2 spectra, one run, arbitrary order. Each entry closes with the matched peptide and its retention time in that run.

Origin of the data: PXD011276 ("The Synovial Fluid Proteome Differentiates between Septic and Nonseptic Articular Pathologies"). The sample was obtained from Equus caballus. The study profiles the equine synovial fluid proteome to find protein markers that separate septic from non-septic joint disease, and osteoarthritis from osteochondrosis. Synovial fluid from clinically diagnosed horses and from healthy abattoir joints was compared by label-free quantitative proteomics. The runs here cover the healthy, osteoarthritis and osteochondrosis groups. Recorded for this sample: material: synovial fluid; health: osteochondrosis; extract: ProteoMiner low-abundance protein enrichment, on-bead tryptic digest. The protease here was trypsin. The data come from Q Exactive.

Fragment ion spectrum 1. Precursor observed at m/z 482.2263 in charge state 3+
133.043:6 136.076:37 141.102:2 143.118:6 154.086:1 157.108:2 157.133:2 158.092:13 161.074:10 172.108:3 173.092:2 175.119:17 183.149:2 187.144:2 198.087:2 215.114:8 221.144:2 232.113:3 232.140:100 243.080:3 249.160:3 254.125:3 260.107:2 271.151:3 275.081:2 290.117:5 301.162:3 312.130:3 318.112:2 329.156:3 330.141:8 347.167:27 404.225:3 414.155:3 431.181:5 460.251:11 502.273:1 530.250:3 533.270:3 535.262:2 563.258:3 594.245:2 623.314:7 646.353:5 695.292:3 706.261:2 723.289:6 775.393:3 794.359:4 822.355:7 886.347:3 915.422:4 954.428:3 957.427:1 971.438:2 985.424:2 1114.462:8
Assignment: VC(+57.02)NRYEYLN(+0.98)GR, 99%
Marked peaks: 175.12 [y1], 232.14 [y2], 347.17 [y3], 460.25 [y4], 623.31 [y5], 915.42 [y7], 260.11 [b2], 530.25 [b4], 822.36 [b6], 985.42 [b7], 157.11 [y1-H2O], 158.09 [y1-NH3], 215.11 [y2-NH3], 329.16 [y3-H2O], 330.14 [y3-NH3], 232.11 [a2], 794.36 [a6], 957.43 [a7], 271.15 [int. NR], 275.08 [int. C(+57.02)N], 431.18 [int. C(+57.02)NR], 563.26 [int. NRYE], 594.25 [int. C(+57.02)NRY], 133.04 [immonium C(cam)], 136.08 [immonium Y]
tR = 25.3 min

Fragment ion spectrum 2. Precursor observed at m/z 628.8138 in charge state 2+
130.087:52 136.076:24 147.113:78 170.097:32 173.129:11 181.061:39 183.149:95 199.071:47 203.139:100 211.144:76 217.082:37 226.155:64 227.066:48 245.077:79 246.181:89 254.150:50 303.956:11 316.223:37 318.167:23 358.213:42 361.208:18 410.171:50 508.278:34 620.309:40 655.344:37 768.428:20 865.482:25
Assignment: EDFPLFFDVK, 99%
Marked peaks: 147.11 [y1], 246.18 [y2], 361.21 [y3], 508.28 [y4], 655.34 [y5], 768.43 [y6], 865.48 [y7], 245.08 [b2], 130.09 [y1-NH3], 227.07 [b2-H2O], 217.08 [a2], 183.15 [int. PL-CO], 211.14 [int. PL], 358.21 [int. FPL], 410.17 [int. FFD], 620.31 [int. PLFFD]
tR = 63.9 min